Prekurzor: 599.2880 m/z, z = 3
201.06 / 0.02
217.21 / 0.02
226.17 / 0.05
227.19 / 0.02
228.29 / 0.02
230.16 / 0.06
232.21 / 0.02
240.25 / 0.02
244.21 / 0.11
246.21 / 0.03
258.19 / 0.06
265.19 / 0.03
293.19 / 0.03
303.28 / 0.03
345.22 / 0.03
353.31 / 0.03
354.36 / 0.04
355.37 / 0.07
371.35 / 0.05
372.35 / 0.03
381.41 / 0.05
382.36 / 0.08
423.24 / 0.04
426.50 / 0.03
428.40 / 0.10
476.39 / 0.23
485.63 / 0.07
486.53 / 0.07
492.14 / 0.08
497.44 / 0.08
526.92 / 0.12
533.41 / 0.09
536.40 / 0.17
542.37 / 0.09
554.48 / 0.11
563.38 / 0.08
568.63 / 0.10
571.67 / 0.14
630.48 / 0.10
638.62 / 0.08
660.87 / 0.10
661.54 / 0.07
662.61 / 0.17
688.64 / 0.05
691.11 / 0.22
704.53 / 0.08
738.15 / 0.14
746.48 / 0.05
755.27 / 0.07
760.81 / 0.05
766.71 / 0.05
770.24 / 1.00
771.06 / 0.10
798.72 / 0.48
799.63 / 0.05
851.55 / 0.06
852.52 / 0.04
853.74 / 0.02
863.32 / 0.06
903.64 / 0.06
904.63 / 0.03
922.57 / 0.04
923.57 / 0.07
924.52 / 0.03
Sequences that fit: {"AE(cam)SQSQEKM(ox)DISTLR": "40%", "(cam)-AESQSQEKM(ox)DISTLR": "25%", "something unlisted": "35%"}
Positional isomers that this scan does not fully resolve.
Annotation under the best match: 476.39 y4 | 851.55 y7 | 662.61 y11 2+ | 770.24 y13 2+ | 258.19 b2 | 345.22 b3 | 660.87 b11 2+ | 542.37 b5-H2O | 230.16 a2 | 704.53 y6 or b12 2+ | 852.52 y7 M+1

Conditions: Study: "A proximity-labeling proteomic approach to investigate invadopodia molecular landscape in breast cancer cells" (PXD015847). The material is from Homo sapiens. Conditions of this sample: strain: MDA-MB-231; material: cells; extract: avidin pulldown of biotinylated proteins. Proteolytic enzyme: trypsin. Recorded on LTQ Orbitrap Velos. The fragment scans are low resolution (about ±0.5 m/z).